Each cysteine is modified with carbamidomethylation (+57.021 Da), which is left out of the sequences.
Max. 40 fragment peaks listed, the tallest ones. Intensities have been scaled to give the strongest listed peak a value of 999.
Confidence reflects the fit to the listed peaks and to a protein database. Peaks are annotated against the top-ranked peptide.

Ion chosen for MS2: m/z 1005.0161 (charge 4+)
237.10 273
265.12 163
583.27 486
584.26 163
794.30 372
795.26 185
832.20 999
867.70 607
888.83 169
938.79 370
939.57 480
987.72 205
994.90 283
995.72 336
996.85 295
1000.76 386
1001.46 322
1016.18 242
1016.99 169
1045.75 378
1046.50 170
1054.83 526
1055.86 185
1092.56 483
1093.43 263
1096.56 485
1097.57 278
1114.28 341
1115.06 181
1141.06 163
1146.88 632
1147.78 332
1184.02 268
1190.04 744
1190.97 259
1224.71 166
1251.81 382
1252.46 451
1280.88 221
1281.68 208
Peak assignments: 888.83 (y15²⁺) | 938.79 (y16²⁺ +V) | 994.90 (y17²⁺ +L) | 1045.75 (y18²⁺ +T) | 1114.28 (y19²⁺ +H) | 1252.46 (y21²⁺ +YL) | 1280.88 (y22²⁺ +G) | 1016.18 (y27³⁺) | 1054.83 (y28³⁺ +D) | 1092.56 (y29³⁺ +L) | 1146.88 (y30³⁺ +Y) | 1190.04 (y31³⁺ +E) | 265.12 (b2 +TY) | 237.10 (a2) | 1000.76 (precursor-H2O⁴⁺)
Possible peptides:
#1 TYSVEYLDSSKLAGYLHTLVQNLVNNGYVRDETVR, probability 0.90
PTMs: none
Chemical formula: C178H278N48O58
Theoretical neutral mass: 4016.0280 Da
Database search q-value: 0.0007
Protein: Phosphatidylcholine-sterol acyltransferase (LCAT, P04180)
Protein positions: 130-164
Order taken from the database: T1-Y2, S3-V4, S9-A13, Y15-L16, Q21-R35

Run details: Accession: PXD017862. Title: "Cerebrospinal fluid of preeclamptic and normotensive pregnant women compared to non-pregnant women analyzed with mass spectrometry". Sampled organism(s): Homo sapiens. Recorded for this sample: material: cerebrospinal fluid; clinical group: preeclampsia. The protease here was trypsin. Run on Orbitrap Fusion Lumos. MS2 resolution: low (0.5 m/z tolerance).